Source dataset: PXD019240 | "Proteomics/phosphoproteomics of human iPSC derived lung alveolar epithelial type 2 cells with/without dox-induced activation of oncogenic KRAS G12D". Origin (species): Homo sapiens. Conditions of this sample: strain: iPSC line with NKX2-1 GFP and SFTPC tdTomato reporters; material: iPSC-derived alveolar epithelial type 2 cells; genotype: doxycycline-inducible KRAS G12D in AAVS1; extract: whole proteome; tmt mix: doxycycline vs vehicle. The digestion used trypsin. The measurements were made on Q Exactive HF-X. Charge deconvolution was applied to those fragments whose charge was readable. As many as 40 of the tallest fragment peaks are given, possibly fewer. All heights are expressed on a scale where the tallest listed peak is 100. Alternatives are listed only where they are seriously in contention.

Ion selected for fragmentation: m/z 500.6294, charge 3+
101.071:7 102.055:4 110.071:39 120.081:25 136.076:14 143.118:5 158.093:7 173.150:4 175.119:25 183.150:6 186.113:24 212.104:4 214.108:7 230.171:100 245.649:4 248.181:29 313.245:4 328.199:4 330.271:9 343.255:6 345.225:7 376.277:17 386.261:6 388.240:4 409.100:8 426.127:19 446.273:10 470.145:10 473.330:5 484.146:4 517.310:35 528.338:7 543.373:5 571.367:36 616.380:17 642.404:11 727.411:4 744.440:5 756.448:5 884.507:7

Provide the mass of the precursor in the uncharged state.
Take the m/z, subtract 1.00728, multiply what remains by 3, and you get 1498.866 Da.

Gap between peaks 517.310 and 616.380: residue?
The gap amounts to 99.070; the matching residue is valine (V) at residue mass 99.068.

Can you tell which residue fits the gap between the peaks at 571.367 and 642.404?
The observed gap, 71.037, agrees with the residue mass of alanine (A), 71.037.

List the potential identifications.
[TMT6plex]-LK[Succinyl]ANQVATGIR
Confidence: highly likely, 90%

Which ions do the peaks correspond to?
101.071 [imm(Q)], 158.093 [y1-17], 175.119 [y1], 230.171 [tag ion], 328.199 [y3-17], 343.255 [b1], 345.225 [y3], 446.273 [y4], 517.310 [y5], 543.373 [a2], 571.367 [b2], 616.380 [y6], 642.404 [b3], 727.411 [y7-17], 744.440 [y7], 756.448 [b4], 884.507 [b5]

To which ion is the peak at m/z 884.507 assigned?
Ion: b5. m/z: 884.507. Corresponds to the first 5 residues (LKANQ), charge 1+.

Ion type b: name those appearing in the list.
b1, b2, b3, b4 and b5.

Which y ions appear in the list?
y1, y3, y4, y5, y6 and y7.